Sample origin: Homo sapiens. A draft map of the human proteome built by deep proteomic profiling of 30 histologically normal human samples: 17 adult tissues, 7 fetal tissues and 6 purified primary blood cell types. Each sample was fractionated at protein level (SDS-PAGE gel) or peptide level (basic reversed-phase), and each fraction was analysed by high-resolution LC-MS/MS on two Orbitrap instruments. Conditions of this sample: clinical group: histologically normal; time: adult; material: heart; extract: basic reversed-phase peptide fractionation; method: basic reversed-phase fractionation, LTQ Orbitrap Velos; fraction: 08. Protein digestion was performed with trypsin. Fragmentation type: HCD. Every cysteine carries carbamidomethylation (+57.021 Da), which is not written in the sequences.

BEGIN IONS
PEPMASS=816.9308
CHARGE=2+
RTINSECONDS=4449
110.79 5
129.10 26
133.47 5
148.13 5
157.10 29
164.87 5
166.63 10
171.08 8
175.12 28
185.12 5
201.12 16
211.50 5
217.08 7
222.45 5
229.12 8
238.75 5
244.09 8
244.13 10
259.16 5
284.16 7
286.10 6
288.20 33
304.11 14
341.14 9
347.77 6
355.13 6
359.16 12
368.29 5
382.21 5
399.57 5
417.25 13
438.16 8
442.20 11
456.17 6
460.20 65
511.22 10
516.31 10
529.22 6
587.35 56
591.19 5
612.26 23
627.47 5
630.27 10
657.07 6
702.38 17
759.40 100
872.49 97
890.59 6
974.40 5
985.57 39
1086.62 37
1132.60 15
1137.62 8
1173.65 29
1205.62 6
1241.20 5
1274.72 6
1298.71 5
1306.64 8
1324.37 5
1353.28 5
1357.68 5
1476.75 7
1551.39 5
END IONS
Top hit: [Carbamyl]-LSDTSTLIGDAVELR - firm
Formula: C68H117N19O27; Calculated monoisotopic mass: 1631.8366 Da; Cleavages seen: 14 of 14; Source protein: Titin (TTN, Q8WZ42); Organism: Homo sapiens; Neutral mass: 1631.847 Da
Ions assigned: 759.40: y7, 872.49: y8, 460.20: b4, 587.35: y5, 985.57: y9, 1086.62: y10, 288.20: y2, 1173.65: y11, 157.10: b1, 175.12: y1, 129.10: a1, 702.38: y6, 201.12: VE-CO internal, 304.11: SDT internal, 417.25: y3, 359.16: b3, 442.20: b4-H2O, 244.13: b2, 516.31: y4, 630.27: b6-H2O, 341.14: b3-H2O, 229.12: VE internal, 244.09: GDA internal, 1476.75: y14, 217.08: DT internal, 529.22: b5-H2O, 286.10: SDT-H2O internal